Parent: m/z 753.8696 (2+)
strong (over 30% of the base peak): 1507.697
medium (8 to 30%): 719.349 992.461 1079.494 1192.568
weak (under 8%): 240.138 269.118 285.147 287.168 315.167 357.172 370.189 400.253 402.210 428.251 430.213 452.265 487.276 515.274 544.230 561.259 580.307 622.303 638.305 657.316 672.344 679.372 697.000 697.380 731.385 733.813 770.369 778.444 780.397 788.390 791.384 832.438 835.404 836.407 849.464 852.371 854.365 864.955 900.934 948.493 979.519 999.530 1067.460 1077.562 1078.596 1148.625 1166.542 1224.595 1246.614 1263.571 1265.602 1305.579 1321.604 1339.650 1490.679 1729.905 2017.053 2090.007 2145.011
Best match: SGGLLSC(+57.02)LPC(+57.02)FAPK (0.99)
Modified residues: carbamidomethylation on C7 and carbamidomethylation on C10; Elemental formula: C66H107N17O19S2; Monoisotopic mass: 1505.7371 Da; Matched intensity: 33%; Backbone bonds with an ion: 8 of 13; Protein: FCP1 homology domain-containing protein (PDIGIT_LOCUS10411, A0A9W4UJV2); Position in protein: 164-177; Taxon: Periconia digitata; Observed mass: 1505.725 Da
Fragment matches: 287.17 [a4], 315.17 [b4], 400.25 [a5], 428.25 [b5], 515.27 [b6], 622.30 [y5], 719.35 [y6], 770.37 [b8-H2O], 788.39 [b8], 832.44 [y7], 992.46 [y8], 1079.49 [y9], 1192.57 [b11], 1263.57 [b12]
Further peaks fit a co-eluting peptide: GTQAAVEAVVEYLR (2+), giving 580.31 [y4], 657.32 [b7], 679.37 [y5], 778.44 [y6], 1148.63 [y10]

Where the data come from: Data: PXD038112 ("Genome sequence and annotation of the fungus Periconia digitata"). The sample was taken from Periconia digitata. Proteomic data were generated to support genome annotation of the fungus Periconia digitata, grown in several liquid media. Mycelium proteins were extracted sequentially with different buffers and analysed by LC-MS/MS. Digested with trypsin. MS used: timsTOF Pro.